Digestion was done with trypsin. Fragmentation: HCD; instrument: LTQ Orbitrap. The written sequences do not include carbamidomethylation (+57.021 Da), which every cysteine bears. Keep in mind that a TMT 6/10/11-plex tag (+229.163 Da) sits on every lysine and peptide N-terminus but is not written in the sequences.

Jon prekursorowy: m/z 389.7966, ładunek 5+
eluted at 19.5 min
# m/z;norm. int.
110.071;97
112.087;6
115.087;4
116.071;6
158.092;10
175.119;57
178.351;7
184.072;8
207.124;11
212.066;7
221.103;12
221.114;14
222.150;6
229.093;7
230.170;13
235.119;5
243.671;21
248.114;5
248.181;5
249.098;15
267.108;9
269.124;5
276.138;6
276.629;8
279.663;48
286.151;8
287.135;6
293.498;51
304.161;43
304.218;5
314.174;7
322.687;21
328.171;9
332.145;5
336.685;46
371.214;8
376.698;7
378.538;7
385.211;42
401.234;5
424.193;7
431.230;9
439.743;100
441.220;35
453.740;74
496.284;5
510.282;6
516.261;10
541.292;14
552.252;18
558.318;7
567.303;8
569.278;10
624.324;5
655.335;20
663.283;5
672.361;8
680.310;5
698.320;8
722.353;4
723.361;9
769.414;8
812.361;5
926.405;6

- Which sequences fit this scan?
  1) GRDNPHINNEQHER 99%

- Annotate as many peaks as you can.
  175.12  y1
304.16  y2
441.22  y3
221.11  y3²⁺
569.28  y4
698.32  y5
812.36  y6
926.41  y7
222.15  b2²⁺
558.32  b3
279.66  b3²⁺
672.36  b4
336.69  b4²⁺
769.41  b5
385.21  b5²⁺
453.74  b6²⁺
510.28  b7²⁺
567.30  b8²⁺
378.54  b8³⁺
624.32  b9²⁺
158.09  y1-NH3
286.15  y2-H2O
287.14  y2-NH3
424.19  y3-NH3
552.25  y4-NH3
276.14  y4-H2O²⁺
276.63  y4-NH3²⁺
680.31  y5-H2O
541.29  b3-NH3
655.34  b4-NH3
328.17  b4-NH3²⁺
376.70  b5-NH3²⁺
207.12  internal PH-CO
229.09  internal NN
235.12  internal PH
249.10  internal HE-H2O
267.11  internal HE
110.07  imm H
112.09  imm R-NH3
230.17  cleaved tag

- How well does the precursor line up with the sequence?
  Calculated m/z 389.7975 implies an error of -2.4 ppm.

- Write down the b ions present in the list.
  b2, b3, b4, b5, b6, b7, b8 and b9.